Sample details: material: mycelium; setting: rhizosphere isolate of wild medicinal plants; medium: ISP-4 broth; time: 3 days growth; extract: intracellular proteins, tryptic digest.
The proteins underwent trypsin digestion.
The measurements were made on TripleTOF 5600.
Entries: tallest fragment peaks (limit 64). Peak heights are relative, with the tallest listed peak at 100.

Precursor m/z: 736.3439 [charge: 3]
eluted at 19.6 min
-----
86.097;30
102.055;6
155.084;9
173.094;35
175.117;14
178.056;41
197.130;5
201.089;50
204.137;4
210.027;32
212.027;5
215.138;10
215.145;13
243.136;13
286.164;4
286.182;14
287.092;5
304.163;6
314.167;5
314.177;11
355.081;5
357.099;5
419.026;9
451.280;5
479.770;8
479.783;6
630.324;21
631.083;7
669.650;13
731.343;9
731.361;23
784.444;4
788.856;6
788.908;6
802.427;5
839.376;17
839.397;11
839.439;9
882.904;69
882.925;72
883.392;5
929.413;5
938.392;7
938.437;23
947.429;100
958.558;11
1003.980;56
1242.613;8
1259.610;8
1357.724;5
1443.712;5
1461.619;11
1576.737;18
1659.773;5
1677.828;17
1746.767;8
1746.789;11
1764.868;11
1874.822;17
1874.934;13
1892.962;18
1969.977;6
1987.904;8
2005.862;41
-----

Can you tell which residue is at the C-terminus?
R (arginine).

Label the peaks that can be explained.
imm. L/I at 86.097, imm. E at 102.055, a2 at 173.094, y1 at 175.117, b2 at 201.089, y2 at 304.163, b3 at 314.167, y7²⁺ at 479.770, y9²⁺ at 630.324, y16³⁺ at 669.650, y11²⁺ at 731.361, y6-H2O at 784.444, y12²⁺ at 788.856, y6 at 802.427, y13²⁺ at 839.397, y14²⁺ at 882.904, y15-H2O²⁺ at 938.437, y15²⁺ at 947.429, y7 at 958.558, y16²⁺ at 1003.980, y9-NH3 at 1242.613, y11-H2O at 1443.712, y12 at 1576.737, y13-H2O at 1659.773, y14-H2O at 1746.789

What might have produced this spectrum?
AEIESTDSDWDREKLQER, confident, 99%